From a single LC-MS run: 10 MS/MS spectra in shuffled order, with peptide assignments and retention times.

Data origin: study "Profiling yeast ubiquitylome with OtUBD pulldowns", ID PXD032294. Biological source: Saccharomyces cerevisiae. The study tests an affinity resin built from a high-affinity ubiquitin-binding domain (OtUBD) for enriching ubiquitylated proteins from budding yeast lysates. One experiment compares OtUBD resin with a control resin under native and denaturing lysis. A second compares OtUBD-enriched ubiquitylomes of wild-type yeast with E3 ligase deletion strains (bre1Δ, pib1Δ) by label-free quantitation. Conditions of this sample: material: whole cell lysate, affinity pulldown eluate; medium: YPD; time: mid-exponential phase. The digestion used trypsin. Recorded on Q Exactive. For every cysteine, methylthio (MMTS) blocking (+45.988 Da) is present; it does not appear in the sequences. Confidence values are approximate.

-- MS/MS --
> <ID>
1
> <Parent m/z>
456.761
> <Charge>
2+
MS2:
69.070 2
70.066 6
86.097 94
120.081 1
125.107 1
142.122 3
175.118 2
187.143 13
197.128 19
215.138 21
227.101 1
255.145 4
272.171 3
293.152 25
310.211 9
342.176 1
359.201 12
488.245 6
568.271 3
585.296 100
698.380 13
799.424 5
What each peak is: {"175.118": "y1+ +R", "272.171": "y2+ +P", "359.201": "y3+ +S", "488.245": "y4+ +E", "585.296": "y5+ +P", "293.152": "y5++", "698.380": "y6+ +I", "799.424": "y7+ +T", "215.138": "b2+ +LT", "255.145": "y2-NH3+", "342.176": "y3-NH3+", "568.271": "y5-NH3+", "197.128": "b2-H2O+", "310.211": "b3-H2O+", "187.143": "a2+", "227.101": "internal PE", "70.066": "immonium P", "86.097": "immonium L/I"}
Proposed peptides:
- LTIPESPR	secure
RT: 70.2 min

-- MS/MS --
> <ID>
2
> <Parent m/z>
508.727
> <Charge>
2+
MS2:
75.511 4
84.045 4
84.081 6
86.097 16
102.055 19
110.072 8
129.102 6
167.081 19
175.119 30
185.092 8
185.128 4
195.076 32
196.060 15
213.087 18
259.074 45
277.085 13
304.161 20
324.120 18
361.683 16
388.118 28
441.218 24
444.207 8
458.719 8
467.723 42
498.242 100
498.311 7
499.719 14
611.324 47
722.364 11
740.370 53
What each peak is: {"175.119": "y1+ +R", "304.161": "y2+ +E", "441.218": "y3+ +H", "498.242": "y4+ +G", "611.324": "y5+ +L", "740.370": "y6+ +E", "444.207": "y7++ +M(ox)", "277.085": "b2+ +EM(ox)", "722.364": "y6-H2O+", "361.683": "y6-H2O++", "213.087": "b2-CH4SO+", "259.074": "b2-H2O+", "388.118": "b3-H2O+", "102.055": "a1+", "499.719": "precursor-H2O++", "84.045": "immonium E-H2O", "86.097": "immonium L/I", "110.072": "immonium H"}
Proposed peptides:
- EM(ox)ELGHER	secure
RT: 22.6 min

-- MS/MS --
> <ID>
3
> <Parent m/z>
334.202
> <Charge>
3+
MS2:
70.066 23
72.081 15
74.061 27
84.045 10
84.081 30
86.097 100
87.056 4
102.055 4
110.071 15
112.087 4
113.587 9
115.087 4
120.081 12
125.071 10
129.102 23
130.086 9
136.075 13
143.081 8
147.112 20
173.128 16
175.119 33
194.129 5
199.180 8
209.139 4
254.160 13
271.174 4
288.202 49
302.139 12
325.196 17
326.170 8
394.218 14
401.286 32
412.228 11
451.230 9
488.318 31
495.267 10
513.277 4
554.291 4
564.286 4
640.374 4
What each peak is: {"175.119": "y1+ +R", "288.202": "y2+ +L", "401.286": "y3+ +L", "488.318": "y4+ +S", "254.160": "b2+ +RP", "325.196": "b3+ +A", "412.228": "b4+ +S", "513.277": "b5+ +T", "271.174": "y2-NH3+", "394.218": "b4-H2O+", "495.267": "b5-H2O+", "70.066": "immonium P", "74.061": "immonium T", "86.097": "immonium L/I", "112.087": "immonium R-NH3"}
Proposed peptides:
- RPASTSLLR	secure
RT: 44.8 min

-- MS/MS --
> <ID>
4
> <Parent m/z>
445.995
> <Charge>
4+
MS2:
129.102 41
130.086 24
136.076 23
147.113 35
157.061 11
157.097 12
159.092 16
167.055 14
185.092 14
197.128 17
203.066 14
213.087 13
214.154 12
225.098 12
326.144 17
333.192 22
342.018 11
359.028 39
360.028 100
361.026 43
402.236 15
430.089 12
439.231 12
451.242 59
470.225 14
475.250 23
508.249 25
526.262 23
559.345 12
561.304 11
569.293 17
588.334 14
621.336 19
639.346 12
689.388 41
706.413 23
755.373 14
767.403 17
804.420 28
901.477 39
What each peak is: {"147.113": "y1+ +K", "333.192": "y2+ +W", "561.304": "y4+ +EV", "804.420": "y6+ +DK", "901.477": "y7+ +P", "451.242": "y7++", "326.144": "b3+ +TSH", "439.231": "b4+ +L", "526.262": "b5+ +S", "639.346": "b6+ +L", "767.403": "b7+ +Q", "129.102": "y1-H2O+", "130.086": "y1-NH3+", "508.249": "b5-H2O+", "621.336": "b6-H2O+", "185.092": "internal PD-CO", "213.087": "internal PD", "225.098": "internal SH", "470.225": "internal PDKE", "569.293": "internal PDKEV", "755.373": "internal PDKEVW", "159.092": "immonium W"}
Proposed peptides:
- TSHLSLQIPDKEVWK	secure
RT: 106.5 min

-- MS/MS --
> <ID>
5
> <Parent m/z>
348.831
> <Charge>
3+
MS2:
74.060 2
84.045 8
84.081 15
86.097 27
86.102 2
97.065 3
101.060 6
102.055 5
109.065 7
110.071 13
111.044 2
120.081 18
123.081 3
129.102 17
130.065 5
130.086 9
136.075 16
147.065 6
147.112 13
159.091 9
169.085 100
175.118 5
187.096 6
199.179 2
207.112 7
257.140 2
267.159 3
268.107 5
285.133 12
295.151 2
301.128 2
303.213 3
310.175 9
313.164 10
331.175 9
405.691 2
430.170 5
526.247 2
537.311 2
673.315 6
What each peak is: {"147.112": "y1+ +K", "74.060": "y1++", "310.175": "y2+ +Y", "526.247": "y4+ +SE", "673.315": "y5+ +F", "405.691": "y6++ +H", "129.102": "y1-H2O+", "130.086": "y1-NH3+", "207.112": "a2+", "84.045": "immonium E-H2O", "84.081": "immonium K-NH3", "102.055": "immonium E", "110.071": "immonium H", "120.081": "immonium F", "136.075": "immonium Y"}
Proposed peptides:
- SFHFSEYK	secure
RT: 69.2 min

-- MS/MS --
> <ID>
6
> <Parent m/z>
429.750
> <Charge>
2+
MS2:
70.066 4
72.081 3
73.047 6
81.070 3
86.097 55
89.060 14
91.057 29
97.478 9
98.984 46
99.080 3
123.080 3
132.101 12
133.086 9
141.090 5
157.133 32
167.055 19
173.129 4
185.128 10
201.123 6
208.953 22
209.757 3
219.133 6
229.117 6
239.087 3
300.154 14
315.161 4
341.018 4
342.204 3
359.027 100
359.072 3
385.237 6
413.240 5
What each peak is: {"132.101": "y1+ +I", "219.133": "y2+ +S", "185.128": "b2+ +AL", "300.154": "b3+ +D", "413.240": "b4+ +L", "201.123": "y2-H2O+", "315.161": "y3-H2O+", "157.133": "a2+", "86.097": "immonium L/I"}
Proposed peptides:
- ALDLLNSI	secure
RT: 150.4 min

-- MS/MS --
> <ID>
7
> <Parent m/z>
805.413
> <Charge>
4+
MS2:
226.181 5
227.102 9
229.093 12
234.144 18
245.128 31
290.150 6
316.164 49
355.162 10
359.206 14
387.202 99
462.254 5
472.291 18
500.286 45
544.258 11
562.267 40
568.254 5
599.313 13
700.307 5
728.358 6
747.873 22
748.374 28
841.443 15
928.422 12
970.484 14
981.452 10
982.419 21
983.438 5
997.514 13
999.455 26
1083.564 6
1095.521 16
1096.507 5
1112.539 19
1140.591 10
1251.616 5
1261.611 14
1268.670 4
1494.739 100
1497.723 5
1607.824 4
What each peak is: {"234.144": "y2+ +SK", "462.254": "y4+ +ID", "599.313": "y5+ +H", "728.358": "y6+ +E", "841.443": "y7+ +L", "970.484": "y8+ +E", "1083.564": "y9+ +I", "1140.591": "y10+ +G", "1494.739": "y13+ +PEQ", "747.873": "y13++", "1607.824": "y14+ +I", "997.514": "y18++", "229.093": "b3+ +NGG", "700.307": "b7+", "928.422": "b9+ +LD", "999.455": "b10+ +A", "1112.539": "b11+ +I", "1251.616": "y11-NH3+", "568.254": "b6-NH3+", "981.452": "b10-H2O+", "982.419": "b10-NH3+", "1095.521": "b11-NH3+", "227.102": "internal PE", "245.128": "internal PF", "290.150": "internal FAA", "316.164": "internal PFA", "355.162": "internal PEQ", "387.202": "internal PFAA", "500.286": "internal PFAAI", "748.374": "y13++ M+1"}
Proposed peptides:
- NGGLGWDLDAIIPFAAIPEQGIELEHIDSK	secure
RT: 168.0 min

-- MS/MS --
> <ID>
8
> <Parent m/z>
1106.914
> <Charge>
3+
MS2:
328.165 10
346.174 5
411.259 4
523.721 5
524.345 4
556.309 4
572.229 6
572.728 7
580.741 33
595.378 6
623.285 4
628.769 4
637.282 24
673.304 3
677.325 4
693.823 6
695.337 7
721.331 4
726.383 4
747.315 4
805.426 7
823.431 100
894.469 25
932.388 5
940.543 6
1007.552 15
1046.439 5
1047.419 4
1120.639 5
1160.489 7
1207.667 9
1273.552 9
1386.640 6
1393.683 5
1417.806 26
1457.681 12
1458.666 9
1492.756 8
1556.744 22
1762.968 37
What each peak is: {"726.383": "y6+", "823.431": "y7+ +P", "894.469": "y8+ +A", "1007.552": "y9+ +L", "1120.639": "y10+ +L", "1207.667": "y11+ +S", "1417.806": "y13+ +PL", "1762.968": "y16+ +PTF", "747.315": "b6+", "932.388": "b8+ +NA", "1046.439": "b9+ +N", "523.721": "b9++", "580.741": "b10++ +N", "1273.552": "b11+ +L", "637.282": "b11++", "1386.640": "b12+ +L", "693.823": "b12++", "1457.681": "b13+ +A", "1556.744": "b14+ +V", "805.426": "y7-H2O+", "572.229": "b10-NH3++", "628.769": "b11-NH3++", "1393.683": "b13-CH4SO+", "1492.756": "b14-CH4SO+", "328.165": "internal PTF-H2O", "346.174": "internal PTF", "411.259": "internal PLSL", "524.345": "internal PLSLL", "556.309": "internal PTFPL", "595.378": "internal PLSLLA", "677.325": "internal PPTSFF", "572.728": "b10-NH3++ M+1"}
Proposed peptides:
- IM(ox)GHYENANNLLAVPTFPLSLLAPPTSFFK	secure
RT: 170.7 min

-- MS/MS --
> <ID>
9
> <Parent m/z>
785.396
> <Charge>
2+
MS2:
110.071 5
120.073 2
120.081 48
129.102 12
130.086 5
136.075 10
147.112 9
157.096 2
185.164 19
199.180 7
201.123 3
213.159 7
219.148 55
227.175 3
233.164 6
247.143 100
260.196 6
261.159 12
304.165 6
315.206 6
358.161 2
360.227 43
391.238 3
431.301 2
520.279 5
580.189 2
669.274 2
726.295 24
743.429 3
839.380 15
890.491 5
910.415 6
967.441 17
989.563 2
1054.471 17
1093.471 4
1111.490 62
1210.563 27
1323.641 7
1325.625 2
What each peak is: {"147.112": "y1+ +K", "260.196": "y2+ +L", "391.238": "y3+ +M", "520.279": "y4+ +E", "669.274": "y5+ +C", "726.295": "y6+ +G", "839.380": "y7+ +I", "910.415": "y8+ +A", "967.441": "y9+ +G", "1054.471": "y10+ +S", "1111.490": "y11+ +G", "1210.563": "y12+ +V", "1323.641": "y13+ +L", "247.143": "b2+ +VF", "360.227": "b3+ +L", "129.102": "y1-H2O+", "130.086": "y1-NH3+", "1093.471": "y11-H2O+", "219.148": "a2+", "157.096": "internal VG", "185.164": "internal LV-CO", "213.159": "internal LV", "233.164": "internal FL-CO", "261.159": "internal FL", "120.081": "immonium F"}
Proposed peptides:
- VFLVGSGAIGCEMLK	secure
RT: 156.6 min

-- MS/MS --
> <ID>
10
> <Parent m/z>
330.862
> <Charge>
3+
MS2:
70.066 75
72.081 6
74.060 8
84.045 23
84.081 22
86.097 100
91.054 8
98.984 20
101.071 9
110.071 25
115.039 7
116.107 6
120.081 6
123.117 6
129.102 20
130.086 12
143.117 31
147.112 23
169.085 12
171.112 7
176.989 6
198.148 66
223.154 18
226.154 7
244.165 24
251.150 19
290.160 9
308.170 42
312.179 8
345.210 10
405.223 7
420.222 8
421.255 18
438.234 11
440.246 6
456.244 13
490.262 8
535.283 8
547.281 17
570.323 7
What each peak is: {"147.112": "y1+ +K", "74.060": "y1++", "244.165": "y2+ +P", "345.210": "y3+ +T", "570.323": "y5+ +PQ", "171.112": "b2+ +GI", "308.170": "b3+ +H", "421.255": "b4+ +I", "129.102": "y1-H2O+", "130.086": "y1-NH3+", "226.154": "y2-H2O+", "456.244": "y4-NH3+", "290.160": "b3-H2O+", "143.117": "a2+", "223.154": "internal IH-CO", "251.150": "internal IH", "440.246": "internal IPQT", "70.066": "immonium P", "84.045": "immonium Q-NH3", "84.081": "immonium K-NH3", "86.097": "immonium L/I", "101.071": "immonium Q", "110.071": "immonium H"}
Proposed peptides:
- GIHIPQTPK	secure
RT: 60.5 min